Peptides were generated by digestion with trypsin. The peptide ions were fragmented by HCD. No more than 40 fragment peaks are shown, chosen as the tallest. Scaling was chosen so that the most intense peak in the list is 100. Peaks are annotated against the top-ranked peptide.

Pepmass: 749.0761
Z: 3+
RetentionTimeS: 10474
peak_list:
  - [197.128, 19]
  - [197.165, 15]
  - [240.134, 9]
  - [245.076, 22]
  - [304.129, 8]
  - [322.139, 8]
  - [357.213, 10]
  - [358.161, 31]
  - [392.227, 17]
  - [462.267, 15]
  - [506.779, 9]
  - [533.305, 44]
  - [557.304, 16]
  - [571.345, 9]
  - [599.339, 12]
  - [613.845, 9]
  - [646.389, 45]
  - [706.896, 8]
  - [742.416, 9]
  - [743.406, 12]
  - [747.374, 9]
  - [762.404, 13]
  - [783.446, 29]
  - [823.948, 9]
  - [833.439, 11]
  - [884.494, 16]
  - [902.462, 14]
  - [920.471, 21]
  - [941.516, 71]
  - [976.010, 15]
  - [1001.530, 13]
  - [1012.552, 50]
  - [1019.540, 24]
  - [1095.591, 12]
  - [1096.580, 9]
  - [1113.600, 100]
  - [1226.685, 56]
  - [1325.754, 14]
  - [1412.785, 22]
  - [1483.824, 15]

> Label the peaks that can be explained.
internal-DE 245.076, internal-YAS-H2O 304.129, internal-YAS 322.139, b3+ 357.213, internal-IDE 358.161, y7++ 392.227, y4+ 462.267, y10++ 506.779, y5+ 533.305, y11++ 557.304, a5+ 571.345, b5+ 599.339, y12++ 613.845, y6+ 646.389, y14++ 706.896, y15++ 742.416, p-NH3+++ 743.406, b6+ 762.404, y7+ 783.446, y16++ 823.948, b7+ 833.439, y8+ 884.494, b8-H2O+ 902.462, b8+ 920.471, y9+ 941.516, b9-H2O+ 1001.530, y10+ 1012.552, b9+ 1019.540, y11-H2O+ 1095.591, y11-NH3+ 1096.580, y11+ 1113.600, y12+ 1226.685, y13+ 1325.754, y14+ 1412.785, y15+ 1483.824

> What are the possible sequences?
KIDELYASVITAGTHLASSIR
ID confidence: 99%

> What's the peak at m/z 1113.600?
That peak, m/z 1113.600, is y11+: the last 11 residues (TAGTHLASSIR), charge 1+.

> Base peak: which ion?
mz=1113.600; ion=y11+; description=the last 11 residues (TAGTHLASSIR), charge 1+

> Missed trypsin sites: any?
Yes, 1: after K1.